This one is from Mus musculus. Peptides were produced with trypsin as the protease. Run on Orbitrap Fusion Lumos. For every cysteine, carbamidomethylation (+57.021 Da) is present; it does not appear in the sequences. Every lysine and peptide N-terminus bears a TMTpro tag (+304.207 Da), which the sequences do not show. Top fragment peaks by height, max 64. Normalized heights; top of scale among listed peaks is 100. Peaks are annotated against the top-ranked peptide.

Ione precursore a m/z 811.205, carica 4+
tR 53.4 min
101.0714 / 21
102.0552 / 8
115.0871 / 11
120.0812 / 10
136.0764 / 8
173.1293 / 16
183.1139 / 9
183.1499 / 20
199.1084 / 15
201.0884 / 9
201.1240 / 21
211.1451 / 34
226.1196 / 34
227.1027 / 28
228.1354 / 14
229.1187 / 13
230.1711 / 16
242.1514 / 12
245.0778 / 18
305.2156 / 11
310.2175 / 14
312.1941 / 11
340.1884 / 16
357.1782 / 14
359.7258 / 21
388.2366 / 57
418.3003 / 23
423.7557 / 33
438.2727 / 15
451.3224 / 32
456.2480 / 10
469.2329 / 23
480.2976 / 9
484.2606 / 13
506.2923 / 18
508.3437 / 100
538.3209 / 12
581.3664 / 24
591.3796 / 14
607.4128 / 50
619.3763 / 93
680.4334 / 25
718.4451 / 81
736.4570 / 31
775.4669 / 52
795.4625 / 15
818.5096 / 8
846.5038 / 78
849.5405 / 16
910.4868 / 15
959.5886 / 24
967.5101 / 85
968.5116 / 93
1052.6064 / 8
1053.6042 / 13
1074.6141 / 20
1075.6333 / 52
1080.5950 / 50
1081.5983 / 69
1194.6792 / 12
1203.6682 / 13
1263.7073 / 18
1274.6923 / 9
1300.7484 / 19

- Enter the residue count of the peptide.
  26 residues in total.

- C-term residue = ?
  Lysine, K.

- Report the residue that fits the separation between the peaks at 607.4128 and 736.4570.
  Taking the difference yields 129.0442, in agreement with glutamate (E), residue mass 129.0426.

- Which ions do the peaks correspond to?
  Q immonium = 101.0714, E immonium = 102.0552, int. PL-CO = 183.1499, int. TP = 199.1084, int. EA = 201.0884, int. LD-CO = 201.1240, int. PL = 211.1451, int. QP = 226.1196, int. PE = 227.1027, int. VQ = 228.1354, int. LD = 229.1187, int. GAL = 242.1514, int. DE = 245.0778, tag ion = 305.2156, int. TPL = 312.1941, int. PEL = 340.1884, int. GALD = 357.1782, y(4)-H2O++ = 359.7258, int. PLVQ = 438.2727, y(1) = 451.3224, int. PELE = 469.2329, b(3) = 506.2923, y(2) = 508.3437, y(7)++ = 538.3209, a(4) = 591.3796, y(3) = 607.4128, b(4) = 619.3763, b(5) = 718.4451, y(4) = 736.4570, b(6) = 775.4669, a(7) = 818.5096, b(7) = 846.5038, y(5) = 849.5405, b(8) = 959.5886, b(9) = 1074.6141, y(7) = 1075.6333, b(10) = 1203.6682, b(11) = 1274.6923, y(9) = 1300.7484

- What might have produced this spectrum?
  GSGLVGALDEAETPLVQPQPELEVGK (secure, 99%)

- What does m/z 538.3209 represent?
  The ion at m/z 538.3209 is y(7)++, corresponding to the last 7 residues (PELEVGK), charge 2+.